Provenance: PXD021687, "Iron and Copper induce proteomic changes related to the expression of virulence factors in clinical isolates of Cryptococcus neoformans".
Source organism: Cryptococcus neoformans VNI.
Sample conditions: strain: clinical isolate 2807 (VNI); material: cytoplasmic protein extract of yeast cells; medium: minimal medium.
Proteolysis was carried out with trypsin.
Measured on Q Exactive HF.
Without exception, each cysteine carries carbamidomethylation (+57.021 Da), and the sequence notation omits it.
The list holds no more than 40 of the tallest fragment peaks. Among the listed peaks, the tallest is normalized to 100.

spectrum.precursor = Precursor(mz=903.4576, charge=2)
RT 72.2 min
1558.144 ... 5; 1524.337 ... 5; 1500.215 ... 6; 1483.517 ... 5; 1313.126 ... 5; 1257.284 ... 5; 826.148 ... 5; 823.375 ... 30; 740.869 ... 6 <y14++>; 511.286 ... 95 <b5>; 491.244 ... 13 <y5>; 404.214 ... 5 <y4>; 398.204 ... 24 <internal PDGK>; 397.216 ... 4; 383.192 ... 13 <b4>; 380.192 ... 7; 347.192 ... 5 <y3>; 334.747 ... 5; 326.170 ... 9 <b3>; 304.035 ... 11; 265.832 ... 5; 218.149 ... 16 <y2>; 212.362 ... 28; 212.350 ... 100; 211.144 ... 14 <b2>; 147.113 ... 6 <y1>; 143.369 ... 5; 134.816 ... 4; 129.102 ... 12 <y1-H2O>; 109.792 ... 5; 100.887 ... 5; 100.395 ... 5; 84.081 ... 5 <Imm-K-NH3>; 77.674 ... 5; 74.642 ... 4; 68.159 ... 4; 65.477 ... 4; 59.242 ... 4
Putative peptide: IPDGKPENVFAFSGEAK (firm, 99%)
Formula: C82H124N20O26
Precursor mass error: +0.6 ppm
Explained intensity: 45%
Bond coverage: 9 of 16
Protein: Inorganic pyrophosphatase (CNAG_02545, J9VM09)
Location: 217-233
Protein's organism: Cryptococcus neoformans
Order not shown by the fragments: I1-P2, P6-F12